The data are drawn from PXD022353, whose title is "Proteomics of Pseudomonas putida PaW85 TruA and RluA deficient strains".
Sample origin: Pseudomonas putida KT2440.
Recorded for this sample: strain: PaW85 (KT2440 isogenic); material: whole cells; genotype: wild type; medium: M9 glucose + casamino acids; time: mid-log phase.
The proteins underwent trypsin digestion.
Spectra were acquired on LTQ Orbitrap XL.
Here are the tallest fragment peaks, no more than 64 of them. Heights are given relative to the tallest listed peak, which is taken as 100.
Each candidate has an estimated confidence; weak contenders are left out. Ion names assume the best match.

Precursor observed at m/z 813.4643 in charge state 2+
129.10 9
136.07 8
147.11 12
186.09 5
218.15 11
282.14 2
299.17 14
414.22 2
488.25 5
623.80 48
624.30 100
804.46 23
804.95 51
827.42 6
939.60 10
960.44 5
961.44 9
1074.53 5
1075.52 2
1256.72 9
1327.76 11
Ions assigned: y1 +K at 147.11, y2 +A at 218.15, y8 at 939.60, y11 +STE at 1256.72, y12 +A at 1327.76, b2 +QG at 186.09, b3 +I at 299.17, b3-NH3 at 282.14, parent-H2O++ at 804.46, parent-NH3++ at 804.95
Best hit: QGIASTEPLRLELAK (very likely)
Modified residues: none | Molecular formula: C71H124N20O23 | Precursor mass error: -0.5 ppm | Bonds covered: 6 of 14 | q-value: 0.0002 | Measured neutral mass: 1624.914 Da